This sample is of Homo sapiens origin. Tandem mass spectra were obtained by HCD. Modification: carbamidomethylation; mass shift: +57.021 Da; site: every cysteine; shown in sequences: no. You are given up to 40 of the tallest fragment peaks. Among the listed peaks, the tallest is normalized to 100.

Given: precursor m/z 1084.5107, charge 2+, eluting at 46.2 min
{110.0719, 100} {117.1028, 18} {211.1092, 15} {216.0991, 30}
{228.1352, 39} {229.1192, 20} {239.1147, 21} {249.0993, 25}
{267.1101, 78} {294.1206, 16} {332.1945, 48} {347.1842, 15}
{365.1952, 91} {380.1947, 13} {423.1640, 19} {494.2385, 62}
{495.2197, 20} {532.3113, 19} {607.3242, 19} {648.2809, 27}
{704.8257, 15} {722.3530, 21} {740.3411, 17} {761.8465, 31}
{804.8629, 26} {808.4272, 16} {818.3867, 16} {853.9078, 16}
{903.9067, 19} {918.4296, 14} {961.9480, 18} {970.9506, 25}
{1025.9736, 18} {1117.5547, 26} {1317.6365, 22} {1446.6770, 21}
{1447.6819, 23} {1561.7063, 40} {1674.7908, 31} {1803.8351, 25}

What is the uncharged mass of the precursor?
Result 2167.007 Da; calc: (m/z − 1.00728) × 2.

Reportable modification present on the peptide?
Modifications to report: none.

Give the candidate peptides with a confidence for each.
VQHELDEAEERADIAESQV
Posterior probability: 0.99

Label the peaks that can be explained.
ion	m/z
immonium H	110.07
b2-NH3+	211.11
int SQ	216.10
b2+	228.14
y2-NH3+	229.12
int HE-CO	239.11
int HE-H2O	249.10
int HE	267.11
b3-H2O+	347.18
b3+	365.20
int HEL	380.19
b4+	494.24
int HELD	495.22
b5+	607.32
b6+	722.35
b13++	761.85
b14++	818.39
b15++	853.91
b16++	918.43
b17++	961.95
y17++	970.95
b18++	1025.97
y10+	1117.55
y12+	1317.64
y13+	1446.68
y13+ M+1	1447.68
y14+	1561.71
y15+	1674.79
y16+	1803.84

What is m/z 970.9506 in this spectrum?
m/z 970.9506 corresponds to y17++, i.e. the last 17 residues (HELDEAEERADIAESQV), charge 2+.

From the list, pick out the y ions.
y10, y12, y13, y14, y15, y16 and y17.

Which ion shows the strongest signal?
m/z 110.0719, ion immonium H, the immonium ion of histidine.